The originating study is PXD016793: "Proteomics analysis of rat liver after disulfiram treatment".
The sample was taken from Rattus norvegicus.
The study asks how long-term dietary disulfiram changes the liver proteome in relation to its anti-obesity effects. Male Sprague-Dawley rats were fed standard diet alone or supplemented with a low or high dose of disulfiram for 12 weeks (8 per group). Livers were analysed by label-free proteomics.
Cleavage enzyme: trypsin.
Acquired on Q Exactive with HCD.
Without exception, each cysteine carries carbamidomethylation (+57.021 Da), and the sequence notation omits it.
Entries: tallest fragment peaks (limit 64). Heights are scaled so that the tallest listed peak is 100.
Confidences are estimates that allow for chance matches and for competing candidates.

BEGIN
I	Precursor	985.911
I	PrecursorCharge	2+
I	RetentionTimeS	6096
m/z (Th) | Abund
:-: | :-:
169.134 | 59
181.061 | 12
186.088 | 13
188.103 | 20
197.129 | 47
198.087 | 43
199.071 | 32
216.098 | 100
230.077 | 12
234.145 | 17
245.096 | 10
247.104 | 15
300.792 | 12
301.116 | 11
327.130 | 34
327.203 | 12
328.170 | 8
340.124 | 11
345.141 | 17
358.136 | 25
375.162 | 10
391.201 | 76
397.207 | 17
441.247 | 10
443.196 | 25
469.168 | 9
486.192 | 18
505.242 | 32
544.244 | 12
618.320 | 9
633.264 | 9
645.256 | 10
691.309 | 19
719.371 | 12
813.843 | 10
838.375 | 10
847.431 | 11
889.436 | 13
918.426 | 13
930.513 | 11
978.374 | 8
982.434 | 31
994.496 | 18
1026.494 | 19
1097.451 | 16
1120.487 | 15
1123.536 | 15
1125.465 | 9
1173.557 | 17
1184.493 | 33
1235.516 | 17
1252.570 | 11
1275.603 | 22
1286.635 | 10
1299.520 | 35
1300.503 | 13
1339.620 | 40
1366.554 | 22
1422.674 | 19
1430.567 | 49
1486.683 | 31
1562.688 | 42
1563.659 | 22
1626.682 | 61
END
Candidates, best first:
  NTEPVMDSDGSFFM[+15.9949]YSK [near certain]
Mods: oxidation on M14; Formula: C85H123N19O31S2; Monoisotopic mass: 1969.8074 Da; Share of listed intensity explained: 48%; Bonds covered: 12 of 16; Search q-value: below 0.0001
Marked peaks: 188.103 is a2 | 198.087 is b2-H2O | 199.071 is b2-NH3 | 216.098 is b2 | 234.145 is y2 | 327.130 is b3-H2O | 328.170 is int PVM | 345.141 is b3 | 397.207 is y3 | 443.196 is int PVMD | 544.244 is y4 | 645.256 is int PVMDSD | 691.309 is y5 | 813.843 is y14^2 | 838.375 is y6 | 982.434 is y8 | 1097.451 is y9 | 1184.493 is y10 | 1235.516 is y11-CH4SO | 1299.520 is y11 | 1366.554 is y12-CH4SO | 1430.567 is y12 | 1562.688 is y14-CH4SO | 1626.682 is y14
Probably mixed in: DGGQQFSEEFQTLNPM[+15.9949]K (2+), giving 230.077 is b3 | 358.136 is b4 | 391.201 is y3 | 486.192 is b5 | 505.242 is y4 | 633.264 is b6 | 719.371 is y6 | 847.431 is y7 | 978.374 is b9 | 994.496 is y8 | 1339.620 is y11 | 1486.683 is y12